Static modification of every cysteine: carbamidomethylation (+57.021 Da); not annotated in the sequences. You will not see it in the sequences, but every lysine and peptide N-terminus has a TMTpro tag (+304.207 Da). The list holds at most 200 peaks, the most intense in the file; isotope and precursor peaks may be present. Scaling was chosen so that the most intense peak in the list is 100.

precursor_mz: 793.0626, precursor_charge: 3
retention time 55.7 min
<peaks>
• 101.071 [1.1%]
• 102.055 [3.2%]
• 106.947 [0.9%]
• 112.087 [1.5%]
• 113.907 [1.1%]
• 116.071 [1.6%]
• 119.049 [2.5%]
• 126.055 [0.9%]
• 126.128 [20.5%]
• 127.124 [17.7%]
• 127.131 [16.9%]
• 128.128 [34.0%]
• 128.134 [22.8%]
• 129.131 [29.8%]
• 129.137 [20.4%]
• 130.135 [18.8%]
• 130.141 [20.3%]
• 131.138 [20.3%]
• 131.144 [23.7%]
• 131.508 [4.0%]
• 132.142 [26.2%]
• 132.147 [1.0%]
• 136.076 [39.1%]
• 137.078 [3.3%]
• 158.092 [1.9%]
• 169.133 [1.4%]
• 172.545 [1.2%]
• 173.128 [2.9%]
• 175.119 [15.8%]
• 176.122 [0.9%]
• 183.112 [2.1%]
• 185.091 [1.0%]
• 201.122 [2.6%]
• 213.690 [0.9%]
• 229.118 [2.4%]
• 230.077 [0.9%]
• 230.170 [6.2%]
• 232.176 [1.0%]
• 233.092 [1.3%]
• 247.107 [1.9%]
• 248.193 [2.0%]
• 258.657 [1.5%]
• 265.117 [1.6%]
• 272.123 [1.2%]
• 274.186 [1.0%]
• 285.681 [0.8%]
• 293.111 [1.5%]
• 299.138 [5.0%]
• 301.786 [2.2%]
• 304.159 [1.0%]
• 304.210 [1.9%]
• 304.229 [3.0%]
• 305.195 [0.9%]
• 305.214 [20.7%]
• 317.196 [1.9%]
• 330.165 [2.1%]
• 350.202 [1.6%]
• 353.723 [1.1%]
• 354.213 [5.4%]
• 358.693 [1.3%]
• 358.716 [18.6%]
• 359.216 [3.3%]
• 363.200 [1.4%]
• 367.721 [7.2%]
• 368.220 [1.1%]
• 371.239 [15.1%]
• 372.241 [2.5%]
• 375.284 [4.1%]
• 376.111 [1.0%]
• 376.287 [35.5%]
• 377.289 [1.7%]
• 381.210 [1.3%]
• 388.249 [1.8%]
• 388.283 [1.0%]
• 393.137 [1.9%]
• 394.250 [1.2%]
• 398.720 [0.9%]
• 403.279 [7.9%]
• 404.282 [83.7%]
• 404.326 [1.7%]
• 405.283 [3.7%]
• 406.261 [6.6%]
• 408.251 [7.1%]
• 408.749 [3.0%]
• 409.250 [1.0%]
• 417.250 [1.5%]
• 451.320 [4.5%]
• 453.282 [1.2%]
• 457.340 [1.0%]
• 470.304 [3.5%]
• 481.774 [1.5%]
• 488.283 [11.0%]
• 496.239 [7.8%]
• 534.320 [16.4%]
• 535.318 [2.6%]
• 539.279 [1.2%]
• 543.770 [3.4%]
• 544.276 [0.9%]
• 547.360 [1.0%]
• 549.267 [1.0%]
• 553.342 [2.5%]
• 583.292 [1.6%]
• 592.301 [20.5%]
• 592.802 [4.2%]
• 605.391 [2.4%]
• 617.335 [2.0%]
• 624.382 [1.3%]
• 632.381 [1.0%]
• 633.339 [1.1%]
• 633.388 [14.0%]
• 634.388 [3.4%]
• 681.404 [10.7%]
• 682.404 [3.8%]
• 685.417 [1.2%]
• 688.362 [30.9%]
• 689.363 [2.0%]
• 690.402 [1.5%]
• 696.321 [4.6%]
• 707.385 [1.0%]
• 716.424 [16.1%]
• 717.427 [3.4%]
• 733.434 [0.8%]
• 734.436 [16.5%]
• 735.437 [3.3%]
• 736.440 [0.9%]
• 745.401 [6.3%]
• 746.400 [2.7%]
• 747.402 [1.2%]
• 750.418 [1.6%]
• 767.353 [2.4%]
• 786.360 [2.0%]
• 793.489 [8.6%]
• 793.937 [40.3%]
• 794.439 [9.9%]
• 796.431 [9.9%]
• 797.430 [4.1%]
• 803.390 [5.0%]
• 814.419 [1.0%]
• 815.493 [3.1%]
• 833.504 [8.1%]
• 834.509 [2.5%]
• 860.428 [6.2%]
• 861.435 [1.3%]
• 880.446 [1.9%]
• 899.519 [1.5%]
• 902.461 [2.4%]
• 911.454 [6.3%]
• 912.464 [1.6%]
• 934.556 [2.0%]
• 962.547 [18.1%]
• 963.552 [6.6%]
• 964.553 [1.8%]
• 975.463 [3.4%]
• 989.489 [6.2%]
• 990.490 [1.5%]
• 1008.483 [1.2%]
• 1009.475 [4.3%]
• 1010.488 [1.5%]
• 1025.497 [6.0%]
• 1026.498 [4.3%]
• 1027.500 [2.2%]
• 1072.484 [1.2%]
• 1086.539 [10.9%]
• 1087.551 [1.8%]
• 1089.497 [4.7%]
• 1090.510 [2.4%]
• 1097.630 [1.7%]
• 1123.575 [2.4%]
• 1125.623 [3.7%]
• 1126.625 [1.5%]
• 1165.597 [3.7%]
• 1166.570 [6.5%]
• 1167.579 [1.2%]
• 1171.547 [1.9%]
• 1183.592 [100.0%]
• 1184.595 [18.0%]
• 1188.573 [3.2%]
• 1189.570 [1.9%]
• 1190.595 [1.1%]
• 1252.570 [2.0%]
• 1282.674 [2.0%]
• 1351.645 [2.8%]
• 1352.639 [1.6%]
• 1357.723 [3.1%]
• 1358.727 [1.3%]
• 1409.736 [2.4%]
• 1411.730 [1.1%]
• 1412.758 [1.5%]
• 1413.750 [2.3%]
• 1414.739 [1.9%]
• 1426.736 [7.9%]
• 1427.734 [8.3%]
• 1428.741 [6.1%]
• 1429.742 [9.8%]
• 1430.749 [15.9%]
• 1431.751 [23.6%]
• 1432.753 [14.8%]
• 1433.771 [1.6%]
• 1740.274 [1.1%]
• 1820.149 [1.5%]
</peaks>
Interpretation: TQVTVEYYNDN(deam)GAM(ox)VPVR 0.99
Modified residues: deamidation on N11 and oxidation on M14 | Chemical formula: C97[13C]7H162N24[15N]2O35S | Theoretical neutral mass: 2376.1592 Da | Error: +2.8 ppm | Measured neutral mass: 2376.166 Da
Peak identities:
Imm-Q 101.07
Imm-E 102.06
Imm-R-NH3 112.09
reporter 126.13
reporter 127.12
reporter 127.13
reporter 128.13
reporter 128.13
reporter 129.13
reporter 129.14
reporter 130.14
reporter 130.14
reporter 131.14
reporter 131.14
reporter 132.14
reporter 132.15
Imm-Y 136.08
Imm-Y 13C 137.08
y1-NH3 158.09
y1 175.12
y1 13C 176.12
y2 274.19
tag ion 305.21
int(TVE) 330.17
y3-NH3 354.21
y3 371.24
y3 13C 372.24
int(YND) 393.14
b1 406.26
y4-NH3 453.28
y4 470.30
b2 534.32
y5-CH4SO 553.34
a3 605.39
y6-CH4SO 624.38
b3 633.39
b3 13C 634.39
y7-CH4SO 681.40
y7-CH4SO 13C 682.40
b4-H2O 716.42
b4-H2O 13C 717.43
b4 734.44
b4 13C 735.44
b4 13C2 736.44
y7 745.40
y7 13C 746.40
y7 13C2 747.40
y8-CH4SO 796.43
y8-CH4SO 13C 797.43
b5-H2O 815.49
b5 833.50
b5 13C 834.51
y8 860.43
y8 13C 861.44
y9-CH4SO 911.45
y9-CH4SO 13C 912.46
a6 934.56
b6 962.55
b6 13C 963.55
b6 13C2 964.55
y9 975.46
y10-CH4SO 1025.50
y10-CH4SO 13C 1026.50
y10-CH4SO 13C2 1027.50
y10 1089.50
y10 13C 1090.51
y11 1252.57

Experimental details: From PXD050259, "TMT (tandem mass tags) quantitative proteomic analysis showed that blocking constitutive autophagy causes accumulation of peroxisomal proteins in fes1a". Source organism: Arabidopsis thaliana. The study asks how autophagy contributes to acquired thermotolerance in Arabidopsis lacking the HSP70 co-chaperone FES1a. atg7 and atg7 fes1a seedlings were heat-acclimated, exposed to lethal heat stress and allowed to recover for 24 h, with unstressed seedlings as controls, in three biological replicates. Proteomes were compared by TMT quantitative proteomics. Sample conditions: material: seedlings; medium: MS solid medium. Digestion was done with trypsin. MS2 spectra: HCD, acquired on Q Exactive HF.